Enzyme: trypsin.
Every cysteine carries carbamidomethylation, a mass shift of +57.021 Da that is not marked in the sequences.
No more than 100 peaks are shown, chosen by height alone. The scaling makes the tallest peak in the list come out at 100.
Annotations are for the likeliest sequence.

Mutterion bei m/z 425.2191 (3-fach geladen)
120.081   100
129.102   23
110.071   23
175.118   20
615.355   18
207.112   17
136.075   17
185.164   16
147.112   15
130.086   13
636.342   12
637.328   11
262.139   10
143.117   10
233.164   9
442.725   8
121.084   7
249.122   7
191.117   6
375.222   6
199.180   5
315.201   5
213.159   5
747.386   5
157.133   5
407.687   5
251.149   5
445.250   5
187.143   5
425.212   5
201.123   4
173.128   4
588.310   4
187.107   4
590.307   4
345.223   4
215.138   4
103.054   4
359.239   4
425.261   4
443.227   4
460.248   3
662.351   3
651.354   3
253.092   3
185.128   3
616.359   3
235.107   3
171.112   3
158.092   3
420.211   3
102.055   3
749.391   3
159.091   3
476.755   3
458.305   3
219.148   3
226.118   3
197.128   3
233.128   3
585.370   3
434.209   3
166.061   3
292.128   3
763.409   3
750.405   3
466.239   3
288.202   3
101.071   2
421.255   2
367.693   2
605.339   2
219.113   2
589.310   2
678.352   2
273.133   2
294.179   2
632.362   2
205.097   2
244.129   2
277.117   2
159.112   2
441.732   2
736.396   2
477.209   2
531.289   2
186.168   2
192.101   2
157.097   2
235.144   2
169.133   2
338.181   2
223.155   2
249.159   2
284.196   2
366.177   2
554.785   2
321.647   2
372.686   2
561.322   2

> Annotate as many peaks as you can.
* 120.081 = imm F
* 129.102 = y1-H2O+
* 110.071 = imm H
* 147.112 = y1+
* 130.086 = y1-NH3+
* 262.139 = y2+
* 442.725 = y8++
* 121.084 = imm F iso1
* 249.122 = a2+
* 375.222 = y3+
* 747.386 = y7+
* 443.227 = y8++ iso1
* 102.055 = imm E
* 434.209 = y8-NH3++
* 632.362 = y6+
* 244.129 = y2-H2O+
* 277.117 = b2+
* 366.177 = internal LHD
* 554.785 = y10-H2O++
* 321.647 = b5++
* 561.322 = y5+

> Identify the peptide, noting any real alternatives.
FELHDASVIDK (confidence 0.99)

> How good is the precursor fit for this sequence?
With a calculated m/z of 425.2189, the error comes to +0.4 ppm.